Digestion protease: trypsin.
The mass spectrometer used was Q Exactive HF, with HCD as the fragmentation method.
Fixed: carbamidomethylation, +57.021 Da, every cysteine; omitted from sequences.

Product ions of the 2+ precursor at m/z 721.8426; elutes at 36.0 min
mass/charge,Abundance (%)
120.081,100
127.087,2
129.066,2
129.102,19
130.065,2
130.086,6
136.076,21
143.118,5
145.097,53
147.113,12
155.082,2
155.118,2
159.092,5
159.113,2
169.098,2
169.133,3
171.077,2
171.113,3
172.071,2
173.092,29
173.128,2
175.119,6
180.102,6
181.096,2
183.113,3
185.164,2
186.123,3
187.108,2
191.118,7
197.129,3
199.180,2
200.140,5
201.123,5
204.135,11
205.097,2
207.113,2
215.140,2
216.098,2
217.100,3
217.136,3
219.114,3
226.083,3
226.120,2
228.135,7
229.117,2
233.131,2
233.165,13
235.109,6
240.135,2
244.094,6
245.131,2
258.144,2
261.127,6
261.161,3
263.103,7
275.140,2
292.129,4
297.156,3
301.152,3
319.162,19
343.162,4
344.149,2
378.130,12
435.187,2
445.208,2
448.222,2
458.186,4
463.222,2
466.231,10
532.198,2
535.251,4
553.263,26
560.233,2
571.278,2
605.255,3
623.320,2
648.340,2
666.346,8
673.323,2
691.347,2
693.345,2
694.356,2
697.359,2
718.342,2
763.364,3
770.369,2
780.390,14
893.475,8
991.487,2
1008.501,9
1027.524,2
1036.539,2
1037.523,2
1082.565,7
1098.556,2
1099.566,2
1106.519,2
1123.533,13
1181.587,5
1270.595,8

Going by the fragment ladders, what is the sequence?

In neutral form, the 2+ precursor at m/z 721.8426 has a mass of 1441.671 Da.

y series, read from the C-terminus, starting from water plus a proton (19.018):
y1 147.113: +128.095 = K
y2 204.135: +57.022 = G
y3 319.162: +115.027 = a gap consistent with D
y4 466.231: +147.069 = F
y5 553.263: +87.032 = S
y6 666.346: +113.083 = L/I
y7 780.390: +114.044 = N
y8 893.475: +113.085 = L/I
y9 1008.501: +115.026 = D
y10 1123.533: +115.032 = D
y11 1270.595: +147.062 = F
Gap from the last y ion to MH+: 172.08 = tentatively A + T, order unknown

b ions: N-terminus first, starting mass one proton (1.007):
b2 173.092: +172.085 = tentatively A + T, order unknown
b4 435.187: +262.095 = tentatively D + F, or M + M, order unknown

From these steps alone: <gap 172.085>FDDLNLSF<gap 115.027>GK. Read L as L or I.

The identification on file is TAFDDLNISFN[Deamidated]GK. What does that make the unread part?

172.085 = TA (calculated 172.085)
115.027 = N[Deamidated] (calculated 115.027)
Peptide mass: 1441.673 Da (calculated).

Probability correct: 99%
Marked peaks: y1 (147.113), y2 (204.135), y3 (319.162), y4 (466.231), y5 (553.263), y6 (666.346), y7 (780.390), y8 (893.475), y9 (1008.501), y10 (1123.533), y11 (1270.595), b2 (173.092), b4 (435.187), y1-H2O (129.102), y1-NH3 (130.086), y2-H2O (186.123), y2-NH3 (187.108), y3-H2O (301.152), y4-H2O (448.222), y5-H2O (535.251), y6-H2O (648.340), y7-NH3 (763.364), b2-H2O (155.082), b10-H2O (1106.519), a2 (145.097), int. IS-CO (173.128), int. IS-H2O (183.113), int. AF-CO (191.118), int. LN-CO (200.140), int. IS (201.123), int. SF-CO (207.113), int. AF (219.114), int. LN (228.135), int. DL (229.117), int. SF (235.109), int. FD (263.103), int. DLN (343.162), int. FDD (378.130), int. DDLN (458.186), int. ISFN[Deamidated] (463.222), imm F (120.081)